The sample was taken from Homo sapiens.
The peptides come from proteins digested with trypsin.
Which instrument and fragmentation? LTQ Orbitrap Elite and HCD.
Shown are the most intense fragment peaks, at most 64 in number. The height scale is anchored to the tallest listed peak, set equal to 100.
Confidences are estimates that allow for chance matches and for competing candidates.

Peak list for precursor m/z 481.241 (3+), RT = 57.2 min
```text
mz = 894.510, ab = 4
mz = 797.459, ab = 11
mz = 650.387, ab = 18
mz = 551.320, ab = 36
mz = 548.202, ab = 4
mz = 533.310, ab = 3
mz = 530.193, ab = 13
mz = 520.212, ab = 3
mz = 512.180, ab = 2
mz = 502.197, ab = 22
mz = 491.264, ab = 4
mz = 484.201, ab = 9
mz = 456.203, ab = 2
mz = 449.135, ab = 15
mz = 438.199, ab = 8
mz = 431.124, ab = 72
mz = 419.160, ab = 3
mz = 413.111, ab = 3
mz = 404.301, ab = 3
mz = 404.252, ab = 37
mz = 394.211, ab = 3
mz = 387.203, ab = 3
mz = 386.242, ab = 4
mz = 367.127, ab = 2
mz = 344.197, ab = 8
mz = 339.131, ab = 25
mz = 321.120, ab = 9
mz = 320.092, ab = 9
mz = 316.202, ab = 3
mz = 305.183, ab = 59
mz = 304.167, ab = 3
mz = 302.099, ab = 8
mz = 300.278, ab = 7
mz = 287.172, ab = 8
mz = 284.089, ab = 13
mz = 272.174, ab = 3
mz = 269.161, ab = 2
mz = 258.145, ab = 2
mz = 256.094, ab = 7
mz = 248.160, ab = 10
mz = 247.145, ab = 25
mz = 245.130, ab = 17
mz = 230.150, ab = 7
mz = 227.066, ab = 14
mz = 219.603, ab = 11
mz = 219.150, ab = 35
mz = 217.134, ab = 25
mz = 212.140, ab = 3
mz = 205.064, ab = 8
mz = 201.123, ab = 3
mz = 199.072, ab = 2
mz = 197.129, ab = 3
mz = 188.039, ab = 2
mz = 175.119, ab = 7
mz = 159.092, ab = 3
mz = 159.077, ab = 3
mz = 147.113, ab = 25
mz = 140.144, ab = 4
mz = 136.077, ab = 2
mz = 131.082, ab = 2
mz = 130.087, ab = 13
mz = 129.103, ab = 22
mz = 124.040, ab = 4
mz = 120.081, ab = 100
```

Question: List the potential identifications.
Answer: EDGM(+15.99)VPFVFVGTK - confident

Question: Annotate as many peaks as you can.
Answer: {"120.081": "immonium F", "129.103": "y1-H2O", "130.087": "y1-NH3", "131.082": "int(GT-CO)", "147.113": "y1", "159.077": "int(GT)", "197.129": "int(VP)", "205.064": "int(GM(+15.99))", "217.134": "int(PF-CO)", "219.150": "int(FV-CO)", "227.066": "b2-H2O", "230.150": "y2-H2O", "245.130": "int(PF)", "247.145": "int(FV)", "248.160": "y2", "258.145": "int(VGT)", "284.089": "b3-H2O", "287.172": "y3-H2O", "302.099": "b3", "304.167": "int(FVG)", "305.183": "y3", "320.092": "int(DGM(+15.99))", "344.197": "int(VPF)", "386.242": "y4-H2O", "394.211": "int(FVF)", "404.252": "y4", "419.160": "int(DGM(+15.99)V)", "431.124": "b4-H2O", "449.135": "b4", "491.264": "int(PFVF)", "520.212": "a5", "530.193": "b5-H2O", "533.310": "y5-H2O", "548.202": "b5", "551.320": "y5", "650.387": "y6", "797.459": "y7", "894.510": "y8"}